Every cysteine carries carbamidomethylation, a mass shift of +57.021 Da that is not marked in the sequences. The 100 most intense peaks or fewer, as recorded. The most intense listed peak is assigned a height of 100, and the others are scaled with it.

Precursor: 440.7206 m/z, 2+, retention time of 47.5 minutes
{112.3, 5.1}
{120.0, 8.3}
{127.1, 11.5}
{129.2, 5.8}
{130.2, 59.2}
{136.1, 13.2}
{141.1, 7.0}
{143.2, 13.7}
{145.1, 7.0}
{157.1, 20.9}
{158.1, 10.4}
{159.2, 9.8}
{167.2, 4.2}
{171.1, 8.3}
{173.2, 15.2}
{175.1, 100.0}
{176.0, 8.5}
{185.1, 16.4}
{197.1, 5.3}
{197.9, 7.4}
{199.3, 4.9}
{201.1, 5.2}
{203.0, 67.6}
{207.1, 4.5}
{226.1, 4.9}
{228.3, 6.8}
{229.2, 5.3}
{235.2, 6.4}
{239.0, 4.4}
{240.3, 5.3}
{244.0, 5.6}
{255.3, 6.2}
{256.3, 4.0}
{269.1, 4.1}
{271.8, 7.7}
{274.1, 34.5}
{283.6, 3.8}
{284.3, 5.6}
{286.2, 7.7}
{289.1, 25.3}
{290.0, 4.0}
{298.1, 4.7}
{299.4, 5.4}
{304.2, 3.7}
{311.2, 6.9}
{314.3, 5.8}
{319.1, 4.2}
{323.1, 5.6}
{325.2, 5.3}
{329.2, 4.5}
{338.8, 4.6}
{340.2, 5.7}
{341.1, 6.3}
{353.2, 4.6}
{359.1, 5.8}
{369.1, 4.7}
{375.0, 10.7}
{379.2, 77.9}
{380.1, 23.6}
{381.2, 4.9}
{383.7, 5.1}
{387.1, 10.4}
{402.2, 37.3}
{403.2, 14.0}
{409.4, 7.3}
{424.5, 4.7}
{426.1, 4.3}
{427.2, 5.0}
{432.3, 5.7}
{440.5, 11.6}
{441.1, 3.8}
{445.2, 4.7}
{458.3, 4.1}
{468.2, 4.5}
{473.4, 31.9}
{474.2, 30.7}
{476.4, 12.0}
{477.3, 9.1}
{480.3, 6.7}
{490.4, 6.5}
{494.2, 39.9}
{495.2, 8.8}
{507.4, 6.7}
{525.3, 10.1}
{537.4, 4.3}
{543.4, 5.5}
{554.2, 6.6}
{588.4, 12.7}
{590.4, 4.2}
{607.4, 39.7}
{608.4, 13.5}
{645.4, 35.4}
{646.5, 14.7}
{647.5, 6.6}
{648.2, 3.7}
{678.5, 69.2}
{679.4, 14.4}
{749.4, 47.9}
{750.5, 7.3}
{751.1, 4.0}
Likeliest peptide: MAALDGFR
Match confidence: 0.99
Mods: none
Molecular formula: C38H61N11O11S
Calculated mass: 879.4273 Da
Mass error: -0.7 ppm
Share of listed intensity explained: 45%
Bond coverage: 5 of 7
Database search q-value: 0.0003
Measured neutral mass: 879.427 Da
Residues the ladder does not order: G6-R8
Fragment matches: 379.2 y3, 494.2 y4, 607.4 y5, 678.5 y6, 749.4 y7, 203.0 b2, 274.1 b3, 387.1 b4, 157.1 y1-H2O, 185.1 b2-H2O, 175.1 a2 or y1, 120.0 imm F, 380.1 y3 13C, 495.2 y4 13C, 608.4 y5 13C, 679.4 y6 13C, 750.5 y7 13C

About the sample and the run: The sample comes from Methylorubrum extorquens PA1. The proteins underwent trypsin digestion. The instrument in this experiment was Orbitrap Fusion; ions were fragmented by HCD. Fragment m/z values are accurate only to about 0.5.